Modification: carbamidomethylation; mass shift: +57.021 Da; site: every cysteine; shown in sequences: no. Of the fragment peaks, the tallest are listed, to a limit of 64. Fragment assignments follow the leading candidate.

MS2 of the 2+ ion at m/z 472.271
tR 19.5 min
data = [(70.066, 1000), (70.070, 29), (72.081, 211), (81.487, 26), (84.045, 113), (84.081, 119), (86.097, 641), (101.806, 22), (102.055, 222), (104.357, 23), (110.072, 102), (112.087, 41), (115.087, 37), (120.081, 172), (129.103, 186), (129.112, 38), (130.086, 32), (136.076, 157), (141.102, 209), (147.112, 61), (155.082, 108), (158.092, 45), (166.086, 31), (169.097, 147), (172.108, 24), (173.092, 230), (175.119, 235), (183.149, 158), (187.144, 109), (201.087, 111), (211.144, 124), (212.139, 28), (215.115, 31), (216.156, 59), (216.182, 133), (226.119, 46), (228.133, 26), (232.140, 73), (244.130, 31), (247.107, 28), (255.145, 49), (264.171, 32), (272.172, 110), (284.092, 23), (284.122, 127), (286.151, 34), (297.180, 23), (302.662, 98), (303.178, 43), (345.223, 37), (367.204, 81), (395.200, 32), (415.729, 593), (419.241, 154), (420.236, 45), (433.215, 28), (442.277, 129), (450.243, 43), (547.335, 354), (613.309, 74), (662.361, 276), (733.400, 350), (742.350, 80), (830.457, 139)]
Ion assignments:
m/z 175.12: y1
m/z 272.17: y2
m/z 419.24: y3
m/z 547.34: y4
m/z 662.36: y5
m/z 733.40: y6
m/z 367.20: y6++
m/z 830.46: y7
m/z 415.73: y7++
m/z 211.14: b2
m/z 158.09: y1-NH3
m/z 255.15: y2-NH3
m/z 264.17: b3-H2O
m/z 183.15: a2
m/z 141.10: int. PA-CO
m/z 169.10: int. PA
m/z 244.13: int. DK
m/z 284.12: int. PAD
m/z 70.07: imm(P)
m/z 84.08: imm(K-NH3)
m/z 86.10: imm(L/I)
m/z 112.09: imm(R-NH3)
m/z 120.08: imm(F)
m/z 129.11: imm(R)
Putative peptide: LPADKFPR
Reliability: very high
Next best: none
PTMs: none
Monoisotopic mass: 942.5287 Da
Share of listed intensity explained: 64%

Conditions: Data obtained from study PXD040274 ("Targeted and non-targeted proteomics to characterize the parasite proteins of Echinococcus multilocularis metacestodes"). The sample analysed here came from Echinococcus multilocularis. Sample details: material: metacestode vesicle tissue; method: nanoLC C18, Q Exactive, data-dependent label-free. For digestion, trypsin was used. Tandem mass spectra were obtained by HCD.